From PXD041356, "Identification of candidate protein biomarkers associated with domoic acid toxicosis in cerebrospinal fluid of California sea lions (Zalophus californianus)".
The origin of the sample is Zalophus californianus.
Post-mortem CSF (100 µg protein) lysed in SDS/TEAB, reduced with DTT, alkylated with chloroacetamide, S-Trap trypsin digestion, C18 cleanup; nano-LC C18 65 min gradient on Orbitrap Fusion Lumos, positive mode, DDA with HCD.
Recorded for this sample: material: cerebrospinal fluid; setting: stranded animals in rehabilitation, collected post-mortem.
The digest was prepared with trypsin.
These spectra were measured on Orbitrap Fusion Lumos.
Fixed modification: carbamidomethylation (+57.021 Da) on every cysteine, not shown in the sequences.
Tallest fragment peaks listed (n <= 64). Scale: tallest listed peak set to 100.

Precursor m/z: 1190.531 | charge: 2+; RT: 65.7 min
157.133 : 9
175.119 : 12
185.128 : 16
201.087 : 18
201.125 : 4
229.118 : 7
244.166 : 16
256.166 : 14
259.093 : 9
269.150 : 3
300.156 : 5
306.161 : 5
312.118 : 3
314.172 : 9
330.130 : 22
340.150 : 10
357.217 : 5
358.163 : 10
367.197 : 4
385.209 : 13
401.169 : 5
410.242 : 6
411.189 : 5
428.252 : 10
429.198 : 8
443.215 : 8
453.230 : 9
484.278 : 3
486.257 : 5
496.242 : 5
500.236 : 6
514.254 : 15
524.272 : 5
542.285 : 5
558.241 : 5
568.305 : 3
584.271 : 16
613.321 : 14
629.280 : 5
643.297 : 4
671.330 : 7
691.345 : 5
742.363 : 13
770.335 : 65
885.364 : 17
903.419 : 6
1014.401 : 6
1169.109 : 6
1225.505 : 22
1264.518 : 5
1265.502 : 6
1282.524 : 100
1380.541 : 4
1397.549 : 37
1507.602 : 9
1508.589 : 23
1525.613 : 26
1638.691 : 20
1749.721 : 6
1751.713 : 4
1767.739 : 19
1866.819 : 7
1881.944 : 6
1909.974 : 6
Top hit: ALAEEVEIQDGPNEDGEMFMR - high
Mods: none; Formula: C99H154N26O38S2; Explained intensity: 83%; Residues the ladder does not order: A1-L2, P12-N13, G16-E17
Identified fragments:
- y1, 175.119
- y2, 306.161
- y3, 453.230
- y4, 584.271
- y6, 770.335
- y7, 885.364
- y8, 1014.401
- y10, 1225.505
- y11, 1282.524
- y12, 1397.549
- y13, 1525.613
- y14, 1638.691
- y15, 1767.739
- y16, 1866.819
- b2, 185.128
- b3, 256.166
- b4, 385.209
- b5, 514.254
- b6, 613.321
- b7, 742.363
- y11-H2O, 1264.518
- y11-NH3, 1265.502
- y13-H2O, 1507.602
- y13-NH3, 1508.589
- y15-H2O, 1749.721
- b4-H2O, 367.197
- b5-H2O, 496.242
- a2, 157.133
- a4, 357.217
- a5, 486.257
- AE internal, 201.087
- EV-CO internal, 201.125
- EV internal, 229.118
- EE internal, 259.093
- AEE-H2O internal, 312.118
- LAE internal, 314.172
- AEE internal, 330.130
- EEV-H2O internal, 340.150
- EEV internal, 358.163
- AEEV internal, 429.198
- LAEE internal, 443.215